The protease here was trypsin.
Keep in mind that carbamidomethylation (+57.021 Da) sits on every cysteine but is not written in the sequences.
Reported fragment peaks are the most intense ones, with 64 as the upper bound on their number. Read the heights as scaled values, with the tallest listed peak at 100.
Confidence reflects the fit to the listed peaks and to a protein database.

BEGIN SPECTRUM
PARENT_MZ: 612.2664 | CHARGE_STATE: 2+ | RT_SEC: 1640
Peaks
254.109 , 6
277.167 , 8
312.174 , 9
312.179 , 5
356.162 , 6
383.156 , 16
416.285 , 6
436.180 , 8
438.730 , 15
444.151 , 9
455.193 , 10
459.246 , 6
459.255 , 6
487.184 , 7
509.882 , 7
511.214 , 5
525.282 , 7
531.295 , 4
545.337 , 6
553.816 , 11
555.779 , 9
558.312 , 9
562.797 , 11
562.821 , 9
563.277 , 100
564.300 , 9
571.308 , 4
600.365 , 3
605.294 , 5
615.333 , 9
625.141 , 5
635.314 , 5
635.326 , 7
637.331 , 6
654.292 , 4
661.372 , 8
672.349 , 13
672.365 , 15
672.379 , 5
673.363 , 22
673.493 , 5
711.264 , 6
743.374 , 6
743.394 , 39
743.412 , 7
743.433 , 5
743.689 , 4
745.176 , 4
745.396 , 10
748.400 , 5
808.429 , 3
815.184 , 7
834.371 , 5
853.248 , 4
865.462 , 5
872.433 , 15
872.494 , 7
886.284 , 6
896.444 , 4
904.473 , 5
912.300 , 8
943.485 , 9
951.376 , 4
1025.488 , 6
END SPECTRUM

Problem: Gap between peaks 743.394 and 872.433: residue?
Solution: The difference is 129.039, which corresponds to glutamate (E), residue mass 129.043.

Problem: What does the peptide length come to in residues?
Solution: Number of residues: 11.

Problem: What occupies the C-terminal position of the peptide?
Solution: Arginine, symbol R.

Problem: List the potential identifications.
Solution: [Acetyl]-S[Phospho]AAEAGGVFHR
Estimated confidence: 99%

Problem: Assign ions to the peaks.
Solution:
ion	m/z
precursor-H3PO4++	563.28
y7	743.39
b4-H3PO4	383.16
y6	672.37
y8	872.43
y4	558.31
y5	615.33
y9	943.49
b3-H3PO4	254.11
y3	459.25
y2	312.18
b6-H3PO4	511.21

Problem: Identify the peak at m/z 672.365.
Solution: The peak at m/z 672.365 is assigned to y6, which represents the last 6 residues (GGVFHR), charge 1+.

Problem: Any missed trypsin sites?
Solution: Zero missed sites.

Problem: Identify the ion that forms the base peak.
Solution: m/z 563.277 corresponds to precursor-H3PO4++, i.e. the whole peptide after loss of phosphoric acid.